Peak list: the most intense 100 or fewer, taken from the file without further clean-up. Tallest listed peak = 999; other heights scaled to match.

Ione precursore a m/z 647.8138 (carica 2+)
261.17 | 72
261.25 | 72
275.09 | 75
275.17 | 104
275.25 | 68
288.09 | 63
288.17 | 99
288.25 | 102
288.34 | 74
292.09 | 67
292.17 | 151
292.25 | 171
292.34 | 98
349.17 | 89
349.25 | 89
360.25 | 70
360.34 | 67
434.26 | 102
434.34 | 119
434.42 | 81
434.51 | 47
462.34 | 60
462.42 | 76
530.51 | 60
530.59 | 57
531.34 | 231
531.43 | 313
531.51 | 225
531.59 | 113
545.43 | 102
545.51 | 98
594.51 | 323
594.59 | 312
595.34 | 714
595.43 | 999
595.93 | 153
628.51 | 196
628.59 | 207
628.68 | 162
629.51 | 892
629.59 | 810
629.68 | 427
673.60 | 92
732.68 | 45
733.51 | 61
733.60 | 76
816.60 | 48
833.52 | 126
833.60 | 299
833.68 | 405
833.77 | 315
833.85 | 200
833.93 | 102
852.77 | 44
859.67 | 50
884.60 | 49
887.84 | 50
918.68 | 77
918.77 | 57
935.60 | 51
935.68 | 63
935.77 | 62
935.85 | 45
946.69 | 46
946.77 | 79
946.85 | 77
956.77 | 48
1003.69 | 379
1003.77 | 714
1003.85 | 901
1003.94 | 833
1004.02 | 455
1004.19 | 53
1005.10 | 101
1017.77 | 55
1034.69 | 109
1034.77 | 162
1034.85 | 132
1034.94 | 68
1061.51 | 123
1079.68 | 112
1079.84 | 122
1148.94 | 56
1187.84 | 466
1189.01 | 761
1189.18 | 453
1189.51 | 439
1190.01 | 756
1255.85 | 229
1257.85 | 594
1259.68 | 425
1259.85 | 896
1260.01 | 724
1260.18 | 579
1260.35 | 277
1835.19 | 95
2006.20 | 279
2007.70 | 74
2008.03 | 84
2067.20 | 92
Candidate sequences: {"YQGLC[Carbamidomethyl]QGQVNK": "90%"}
Formula: C54H87N17O18S | Calculated mass: 1293.6136 Da | Precursor error: -0.4 ppm | Matched intensity: 13% | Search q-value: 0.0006 | Measured neutral mass: 1293.613 Da | Cleavage: one end was not made by the enzyme | Residues the ladder does not order: Y1-Q2, G7-Q8
Peak labels:
261.25 → y2
275.25 → b2-NH3
292.25 → b2
349.25 → b3
360.25 → y3
434.34 → a4
462.42 → b4
545.43 → y5
673.60 → y6
732.68 → b6-H2O
733.60 → b6-NH3
816.60 → y7-NH3
833.68 → y7
918.68 → b8-NH3
935.68 → b8
946.77 → y8
1003.85 → y9
1017.77 → b9-NH3
1034.77 → b9
1148.94 → b10

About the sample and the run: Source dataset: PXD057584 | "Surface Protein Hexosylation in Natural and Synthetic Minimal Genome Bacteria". Organisms in this study: Mycoplasmoides genitalium G37 and Mycoplasma mycoides subsp. capri str. GM12. The study tests whether the surface protein hexosylation system, which uses hexoses cleaved from exogenous oligosaccharides, is conserved in minimal-genome mycoplasmas, including the synthetic minimal bacterium JCVI-Syn3A. Membrane-enriched proteins were digested and analysed by LC-MS/MS to find hexosylated peptides and sites. Experimental condition: strain: JCVI-Syn3A; material: membrane-enriched cell fraction; genotype: synthetic minimal genome; medium: SP4 medium with 3 mg/mL maltose; time: stationary phase; extract: trypsin/Lys-C digest, C18 cleanup. enzyme=trypsin. Run on LTQ Orbitrap Velos Pro. Fragment tolerance: 0.5 m/z.